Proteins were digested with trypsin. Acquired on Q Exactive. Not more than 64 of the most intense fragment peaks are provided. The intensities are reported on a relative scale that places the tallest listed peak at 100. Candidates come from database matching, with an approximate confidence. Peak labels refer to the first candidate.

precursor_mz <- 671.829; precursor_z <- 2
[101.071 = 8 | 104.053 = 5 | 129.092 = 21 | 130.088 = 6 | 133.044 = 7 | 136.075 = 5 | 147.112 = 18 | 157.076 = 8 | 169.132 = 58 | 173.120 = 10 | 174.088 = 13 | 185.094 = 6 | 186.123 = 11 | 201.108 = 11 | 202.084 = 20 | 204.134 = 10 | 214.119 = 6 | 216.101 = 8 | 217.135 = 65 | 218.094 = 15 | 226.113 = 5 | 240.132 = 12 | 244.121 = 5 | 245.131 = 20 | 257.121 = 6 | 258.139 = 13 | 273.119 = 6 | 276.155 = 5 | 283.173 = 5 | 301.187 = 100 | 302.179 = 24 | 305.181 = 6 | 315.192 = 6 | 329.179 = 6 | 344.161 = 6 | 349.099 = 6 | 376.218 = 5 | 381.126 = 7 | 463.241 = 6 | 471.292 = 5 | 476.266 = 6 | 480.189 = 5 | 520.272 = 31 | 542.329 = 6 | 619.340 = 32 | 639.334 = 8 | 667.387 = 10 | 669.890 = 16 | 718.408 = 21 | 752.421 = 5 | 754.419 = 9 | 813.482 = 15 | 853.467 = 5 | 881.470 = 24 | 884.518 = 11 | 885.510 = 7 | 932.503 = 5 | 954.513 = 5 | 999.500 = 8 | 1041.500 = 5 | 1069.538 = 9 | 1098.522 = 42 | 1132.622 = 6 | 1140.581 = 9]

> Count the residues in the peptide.
It contains 13 residues.

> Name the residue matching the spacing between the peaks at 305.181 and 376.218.
Gap 71.037: alanine (A), residue mass 71.037.

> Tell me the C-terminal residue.
Lysine, written K.

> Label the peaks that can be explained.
{"a2": 217.14, "y11": 1098.52, "y7": 619.34, "y6": 520.27, "y9": 881.47, "y8": 718.41, "b2": 245.13, "y1": 147.11, "imm(C(cam))": 133.04, "y1-NH3": 130.09, "int. MGC(cam)": 349.10, "y3": 305.18, "int. GSAG": 273.12, "y10": 1041.50, "imm(Y)": 136.08, "y4": 376.22, "imm(M)": 104.05, "int. GC(cam)YV": 480.19}

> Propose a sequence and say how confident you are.
LMGC(cam)YVVGSAGTK
P(correct): 0.98
Other contenders: none close

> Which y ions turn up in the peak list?
y1, y3, y4, y6, y7, y8, y9, y10 and y11.